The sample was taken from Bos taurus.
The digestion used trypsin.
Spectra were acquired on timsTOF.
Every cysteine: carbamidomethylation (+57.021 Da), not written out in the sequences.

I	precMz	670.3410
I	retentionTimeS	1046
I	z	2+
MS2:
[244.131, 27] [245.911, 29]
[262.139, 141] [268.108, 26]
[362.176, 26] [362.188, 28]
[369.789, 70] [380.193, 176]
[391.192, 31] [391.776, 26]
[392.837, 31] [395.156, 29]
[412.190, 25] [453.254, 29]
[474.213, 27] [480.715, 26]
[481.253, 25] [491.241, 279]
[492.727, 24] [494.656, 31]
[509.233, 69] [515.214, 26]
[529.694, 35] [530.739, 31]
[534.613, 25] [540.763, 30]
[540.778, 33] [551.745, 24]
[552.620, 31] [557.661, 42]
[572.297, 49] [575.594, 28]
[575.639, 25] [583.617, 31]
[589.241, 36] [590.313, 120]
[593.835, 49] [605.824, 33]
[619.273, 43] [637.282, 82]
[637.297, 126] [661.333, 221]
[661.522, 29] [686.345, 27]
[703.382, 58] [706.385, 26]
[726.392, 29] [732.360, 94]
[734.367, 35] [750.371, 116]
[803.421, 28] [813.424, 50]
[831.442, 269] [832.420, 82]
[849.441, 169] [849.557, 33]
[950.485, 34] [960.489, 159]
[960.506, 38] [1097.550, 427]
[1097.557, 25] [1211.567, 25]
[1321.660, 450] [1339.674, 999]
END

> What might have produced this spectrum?
#1 ELHEQLVTQDK - 99%

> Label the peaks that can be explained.
y2-H2O at 244.131, y2 at 262.139, b3-H2O at 362.188, b3 at 380.193, y4-NH3 at 474.213, y4 at 491.241, b4 at 509.233, y9-NH3^2 at 540.763, y5-H2O at 572.297, y5 at 590.313, y10^2 at 605.824, b5-H2O at 619.273, b5 at 637.297, precursor-H2O^2 at 661.333, b6-H2O at 732.360, b6 at 750.371, y7 at 831.442, b7-NH3 at 832.420, b7 at 849.441, b8 at 950.485, y8 at 960.506, y9 at 1097.557, precursor at 1339.674

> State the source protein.
Carnitine O-palmitoyltransferase 2, mitochondrial (CPT2, Q2KJB7), residues 94 to 104.